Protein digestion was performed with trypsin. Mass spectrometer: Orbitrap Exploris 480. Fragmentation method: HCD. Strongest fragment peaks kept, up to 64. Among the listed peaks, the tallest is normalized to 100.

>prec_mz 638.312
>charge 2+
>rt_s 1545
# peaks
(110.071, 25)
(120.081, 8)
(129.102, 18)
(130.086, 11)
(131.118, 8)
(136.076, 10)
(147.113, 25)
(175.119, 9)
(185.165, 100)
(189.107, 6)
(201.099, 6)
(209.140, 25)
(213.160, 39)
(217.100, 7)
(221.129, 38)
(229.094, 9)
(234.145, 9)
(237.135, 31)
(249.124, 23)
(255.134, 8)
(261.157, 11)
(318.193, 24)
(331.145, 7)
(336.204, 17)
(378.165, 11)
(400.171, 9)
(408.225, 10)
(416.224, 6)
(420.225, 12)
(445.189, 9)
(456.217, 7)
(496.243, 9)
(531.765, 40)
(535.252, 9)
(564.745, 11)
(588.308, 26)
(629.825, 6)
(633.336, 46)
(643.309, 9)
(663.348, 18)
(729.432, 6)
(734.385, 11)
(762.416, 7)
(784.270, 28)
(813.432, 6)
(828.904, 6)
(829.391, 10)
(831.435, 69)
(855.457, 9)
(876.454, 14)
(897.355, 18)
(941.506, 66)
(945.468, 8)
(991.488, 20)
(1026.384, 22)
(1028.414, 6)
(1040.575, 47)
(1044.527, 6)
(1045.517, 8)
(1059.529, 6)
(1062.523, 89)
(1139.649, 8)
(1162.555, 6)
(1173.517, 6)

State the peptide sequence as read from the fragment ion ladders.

The precursor at m/z 638.312 with charge 2+ has a neutral mass of 1274.609 Da.

We read the y series from the C-terminus, starting from water plus a proton (19.018):
y1 147.113: +128.095 = K
y ion 261.157: +114.044 = a mass that would fit N, or G + G
y ion 408.225: +147.068 = F
y ion 633.336: +225.111 = a gap (could be P + Q, in either order)
y ion 734.385: +101.049 = T
y ion 831.435: +97.050 = P
y ion 945.468: +114.033 = N
y ion 1059.529: +114.061 = N
Remainder from the last y ion to MH+: 216.09 = a gap (could be D + T, or E + S, in either order)

b ladder, starting at 1.007 for a proton, read from the N-terminus:
b2 217.100: +216.093 = a gap (could be D + T, or E + S, in either order)
b3 331.145: +114.045 = N
b4 445.189: +114.044 = N

So far the sequence reads <gap 216.093>NNPT<gap 225.111>F<gap 114.044>K, with masses in place of the unread parts.

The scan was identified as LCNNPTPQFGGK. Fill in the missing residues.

216.093 = LC (calculated 216.093)
225.111 = PQ (calculated 225.111)
114.044 = GG (calculated 114.043)
The whole peptide comes to 1274.608 Da, against 1274.609 measured.

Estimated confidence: very high, 99%
Matched peaks: 147.113 y1, 261.157 y3, 408.225 y4, 633.336 y6, 734.385 y7, 831.435 y8, 416.224 y8++, 945.468 y9, 1059.529 y10, 217.100 b2, 331.145 b3, 445.189 b4, 129.102 y1-H2O, 130.086 y1-NH3, 813.432 y8-H2O, 189.107 a2, 120.081 Imm-F